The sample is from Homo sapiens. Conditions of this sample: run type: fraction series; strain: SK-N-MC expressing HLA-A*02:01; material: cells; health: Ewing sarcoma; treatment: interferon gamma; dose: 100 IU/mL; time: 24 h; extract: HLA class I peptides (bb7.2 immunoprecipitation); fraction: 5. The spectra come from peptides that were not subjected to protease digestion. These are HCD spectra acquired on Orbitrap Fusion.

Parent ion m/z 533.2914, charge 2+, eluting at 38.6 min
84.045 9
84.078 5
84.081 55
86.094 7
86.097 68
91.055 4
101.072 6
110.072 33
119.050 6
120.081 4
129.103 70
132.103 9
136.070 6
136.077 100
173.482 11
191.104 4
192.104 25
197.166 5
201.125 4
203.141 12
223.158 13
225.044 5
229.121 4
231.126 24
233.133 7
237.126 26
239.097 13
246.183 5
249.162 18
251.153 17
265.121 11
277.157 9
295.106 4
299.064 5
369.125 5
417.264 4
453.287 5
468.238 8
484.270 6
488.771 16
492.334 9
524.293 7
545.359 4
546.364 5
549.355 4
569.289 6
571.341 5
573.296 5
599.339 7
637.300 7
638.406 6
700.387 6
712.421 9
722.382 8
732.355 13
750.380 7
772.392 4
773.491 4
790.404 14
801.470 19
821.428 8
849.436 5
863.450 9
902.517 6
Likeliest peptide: YTYGKHILA (firm)
Monoisotopic mass: 1064.5655 Da | Share of listed intensity explained: 51% | Precursor neutral mass: 1064.568 Da | Order not shown by the fragments: G4-K5, H6-I7
Peak annotations:
* 84.08 = imm(K-NH3)
* 86.10 = imm(L/I)
* 110.07 = imm(H)
* 136.08 = imm(Y)
* 203.14 = y2
* 223.16 = int. HI-CO
* 237.13 = a2
* 251.15 = int. HI
* 265.12 = b2
* 453.29 = y4
* 488.77 = b8(2+)
* 492.33 = int. KHIL
* 524.29 = precursor-H2O(2+)
* 638.41 = y6
* 732.36 = b6-H2O
* 801.47 = y7
* 863.45 = b7
* 902.52 = y8